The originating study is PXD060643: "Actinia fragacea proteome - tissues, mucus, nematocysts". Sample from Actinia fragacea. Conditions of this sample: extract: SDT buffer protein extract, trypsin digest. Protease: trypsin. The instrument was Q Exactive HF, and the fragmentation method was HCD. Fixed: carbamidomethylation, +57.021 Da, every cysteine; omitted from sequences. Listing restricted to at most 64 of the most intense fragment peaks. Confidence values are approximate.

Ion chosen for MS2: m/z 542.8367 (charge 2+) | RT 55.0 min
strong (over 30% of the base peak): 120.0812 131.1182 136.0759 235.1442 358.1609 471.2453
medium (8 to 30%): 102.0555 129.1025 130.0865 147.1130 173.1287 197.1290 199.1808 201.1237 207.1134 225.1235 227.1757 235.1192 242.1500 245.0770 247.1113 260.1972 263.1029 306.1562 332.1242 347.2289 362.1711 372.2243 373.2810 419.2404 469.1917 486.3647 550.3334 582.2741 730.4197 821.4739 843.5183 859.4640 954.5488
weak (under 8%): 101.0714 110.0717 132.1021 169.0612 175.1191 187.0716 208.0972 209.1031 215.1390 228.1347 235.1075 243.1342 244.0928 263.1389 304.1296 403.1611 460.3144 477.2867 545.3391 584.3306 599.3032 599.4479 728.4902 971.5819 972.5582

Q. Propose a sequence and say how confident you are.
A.
1. LQDELLILK	almost certain, 99%

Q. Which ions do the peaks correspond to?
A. 147.1130 -> y1; 260.1972 -> y2; 373.2810 -> y3; 486.3647 -> y4; 599.4479 -> y5; 728.4902 -> y6; 843.5183 -> y7; 971.5819 -> y8; 242.1500 -> b2; 599.3032 -> b5; 129.1025 -> y1-18; 130.0865 -> y1-17; 954.5488 -> y8-17; 477.2867 -> y8-18^2+; 225.1235 -> b2-17; 469.1917 -> b4-17; 582.2741 -> b5-17; 358.1609 -> DEL internal; 471.2453 -> DELL internal; 101.0714 -> immonium Q; 102.0555 -> immonium E

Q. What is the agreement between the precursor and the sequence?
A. The deviation from the calculated m/z of 542.8343 is +4.5 ppm.